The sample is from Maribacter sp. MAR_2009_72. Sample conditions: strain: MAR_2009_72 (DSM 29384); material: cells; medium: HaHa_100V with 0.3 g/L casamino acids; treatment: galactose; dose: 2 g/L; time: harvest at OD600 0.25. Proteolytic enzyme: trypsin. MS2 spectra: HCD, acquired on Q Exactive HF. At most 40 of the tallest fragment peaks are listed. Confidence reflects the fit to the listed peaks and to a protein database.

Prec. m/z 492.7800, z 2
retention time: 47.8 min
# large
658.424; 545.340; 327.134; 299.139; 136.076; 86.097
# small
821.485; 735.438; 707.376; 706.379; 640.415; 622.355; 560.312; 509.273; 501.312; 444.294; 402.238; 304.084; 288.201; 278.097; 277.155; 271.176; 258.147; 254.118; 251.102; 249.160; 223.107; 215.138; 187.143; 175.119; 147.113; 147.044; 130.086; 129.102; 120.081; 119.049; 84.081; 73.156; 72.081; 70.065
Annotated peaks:
ion	m/z
y1	175.119
y2	288.201
y4	444.294
y5	545.340
y6	658.424
y7	821.485
b2	327.134
y2-17	271.176
y6-18	640.415
y7-18^2+	402.238
a2	299.139
int LT-28	187.143
int LT	215.138
int YL-28	249.160
int TGV	258.147
int YL	277.155
V immonium	72.081
L/I immonium	86.097
Y immonium	136.076
Best match: YYLTGVLR
Confidence: fairly high, 90%
Could also be: YYLTGVIR, very low, 5%
Matched intensity: 84%
Measured neutral mass: 983.545 Da